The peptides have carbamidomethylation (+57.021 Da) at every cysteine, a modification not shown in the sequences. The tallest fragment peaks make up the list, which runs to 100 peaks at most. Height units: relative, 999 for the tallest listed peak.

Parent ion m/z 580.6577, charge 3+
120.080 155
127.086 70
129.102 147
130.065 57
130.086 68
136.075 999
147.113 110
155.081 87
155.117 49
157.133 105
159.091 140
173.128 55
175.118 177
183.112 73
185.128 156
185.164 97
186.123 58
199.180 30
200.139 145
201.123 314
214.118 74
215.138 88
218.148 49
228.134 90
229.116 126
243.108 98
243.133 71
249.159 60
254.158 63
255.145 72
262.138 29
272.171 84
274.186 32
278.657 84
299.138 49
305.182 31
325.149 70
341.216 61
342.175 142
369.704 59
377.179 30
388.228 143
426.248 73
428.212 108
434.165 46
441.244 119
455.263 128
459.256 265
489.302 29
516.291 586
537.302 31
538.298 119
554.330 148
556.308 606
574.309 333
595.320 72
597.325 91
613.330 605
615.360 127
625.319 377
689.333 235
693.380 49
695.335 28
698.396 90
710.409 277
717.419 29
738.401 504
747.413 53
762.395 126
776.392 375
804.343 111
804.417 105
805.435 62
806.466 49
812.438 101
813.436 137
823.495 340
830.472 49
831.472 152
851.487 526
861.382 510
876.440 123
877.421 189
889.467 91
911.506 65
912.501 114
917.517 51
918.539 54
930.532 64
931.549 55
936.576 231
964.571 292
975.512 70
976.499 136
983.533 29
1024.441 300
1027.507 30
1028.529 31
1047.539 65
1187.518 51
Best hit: RPWQGILLYGPPGTGK (confident)
Mods: none
Calculated monoisotopic mass: 1738.9519 Da
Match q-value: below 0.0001
Neutral mass: 1738.951 Da
Residues whose order the peaks leave open: R1-P2, W3-G5, P12-G13, T14-G15
Peak annotations: y1-H2O (129.102); y1-NH3 (130.086); Imm-Y (136.075); y1 (147.113); Imm-W (159.091); y2-H2O (186.123); b2 (254.158); y6++ (278.657); y3 (305.182); b6++ (369.704); b7++ (426.248); y5-H2O (441.244); y5 (459.256); y6-H2O (538.298); y6 (556.308); y7-H2O (595.320); a5 (597.325); y7 (613.330); b5 (625.319); a6 (710.409); b6 (738.401); y8 (776.392); a7 (823.495); b7 (851.487); a8 (936.576); b8 (964.571)

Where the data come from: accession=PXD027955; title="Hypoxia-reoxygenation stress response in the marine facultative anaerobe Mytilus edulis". organism=Mytilus edulis. Recorded for this sample: material: digestive gland mitochondria; extract: phosphoprotein enrichment; treatment: normoxic control. The protein sample was treated with trypsin for digestion. Instrument of acquisition: Q Exactive.